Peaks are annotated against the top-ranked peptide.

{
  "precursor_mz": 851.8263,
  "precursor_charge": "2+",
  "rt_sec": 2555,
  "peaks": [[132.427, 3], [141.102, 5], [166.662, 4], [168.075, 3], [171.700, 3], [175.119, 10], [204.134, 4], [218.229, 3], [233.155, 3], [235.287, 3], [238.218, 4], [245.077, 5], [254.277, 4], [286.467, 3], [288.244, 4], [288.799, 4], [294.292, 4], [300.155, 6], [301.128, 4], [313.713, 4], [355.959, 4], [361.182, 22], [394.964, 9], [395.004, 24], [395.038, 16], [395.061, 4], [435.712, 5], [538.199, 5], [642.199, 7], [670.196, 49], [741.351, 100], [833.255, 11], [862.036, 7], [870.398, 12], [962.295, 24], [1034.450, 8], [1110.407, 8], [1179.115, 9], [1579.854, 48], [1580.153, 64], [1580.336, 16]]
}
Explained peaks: {"y(1) +R": 175.119, "y(3) +EG": 361.182, "y(7)": 741.351, "y(8) +E": 870.398, "b(5)": 670.196, "b(6) +Y": 833.255, "b(7) +E": 962.295, "a(5)": 642.199, "internal DE": 245.077, "internal HY": 301.128}
Candidate peptides:
1) C(+39.99)EMEHYEPPADEGR (very weak)
Measured neutral mass: 1701.638 Da

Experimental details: The sample analysed here came from Schistosoma mansoni. Recorded for this sample: material: esophageal fragment of adult worm; time: adult, 45 days after mouse infection. Digestion enzyme: trypsin. Data acquired on Q Exactive HF.